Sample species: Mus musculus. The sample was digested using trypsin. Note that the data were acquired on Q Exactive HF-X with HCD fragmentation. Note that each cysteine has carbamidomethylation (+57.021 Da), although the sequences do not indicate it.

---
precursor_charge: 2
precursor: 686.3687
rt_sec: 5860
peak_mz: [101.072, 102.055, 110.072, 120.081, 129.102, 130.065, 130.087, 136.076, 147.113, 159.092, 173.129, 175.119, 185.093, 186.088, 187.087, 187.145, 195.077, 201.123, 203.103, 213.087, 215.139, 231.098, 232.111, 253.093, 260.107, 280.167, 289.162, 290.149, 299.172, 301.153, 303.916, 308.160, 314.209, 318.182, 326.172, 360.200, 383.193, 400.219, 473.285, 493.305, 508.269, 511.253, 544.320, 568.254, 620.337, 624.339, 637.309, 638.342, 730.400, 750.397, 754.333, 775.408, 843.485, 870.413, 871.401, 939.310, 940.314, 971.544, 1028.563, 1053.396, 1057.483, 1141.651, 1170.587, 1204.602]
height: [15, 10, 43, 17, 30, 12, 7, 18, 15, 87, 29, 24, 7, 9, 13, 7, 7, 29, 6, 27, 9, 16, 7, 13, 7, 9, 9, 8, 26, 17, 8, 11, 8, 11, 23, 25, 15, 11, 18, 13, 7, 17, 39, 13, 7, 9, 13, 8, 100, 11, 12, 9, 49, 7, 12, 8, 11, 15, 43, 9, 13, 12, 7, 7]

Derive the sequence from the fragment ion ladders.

The precursor at m/z 686.3687, charge 2+, has a neutral mass of 1370.723 Da.

y series, reading in from the C-terminus, initial value water plus a proton (19.018):
y1 175.119: +156.101 = R
y2 289.162: +114.043 = N
y3 360.200: +71.038 = A
y4 473.285: +113.085 = L/I
y5 544.320: +71.035 = A
y6 730.400: +186.080 = W
y7 843.485: +113.085 = L/I
y8 971.544: +128.059 = Q
y9 1028.563: +57.019 = G
y10 1141.651: +113.088 = L/I
The gap from the last y ion to the whole peptide (MH+) is 230.08, which corresponds to a gap, perhaps E + T

Result: <230.08>LGQLWALANR, incomplete where a mass is shown. Mass does not tell L from I, so L stands for either.

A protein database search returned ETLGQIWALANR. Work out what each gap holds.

- ET: calculated 230.090, observed 230.08
Its calculated mass is 1370.731 Da, and the precursor gives 1370.723.

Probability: 0.90
Ion assignments: y6 (730.400) | Imm-W (159.092) | y7 (843.485) | y9 (1028.563) | y5 (544.320) | b2-H2O (213.087) | internal LGQ (299.172) | y3 (360.200) | y1 (175.119) | b3-H2O (326.172) | y4 (473.285) | b5-H2O (511.253) | b2 (231.098) | y8 (971.544) | Imm-Q (101.072) | b4-H2O (383.193) | y10 (1141.651) | internal TLGQ (400.219) | a1 (102.055) | internal GQ (186.088) | y2 (289.162) | b6-H2O (624.339) | internal TL (215.139) | internal TL-CO (187.145) | a2 (203.103)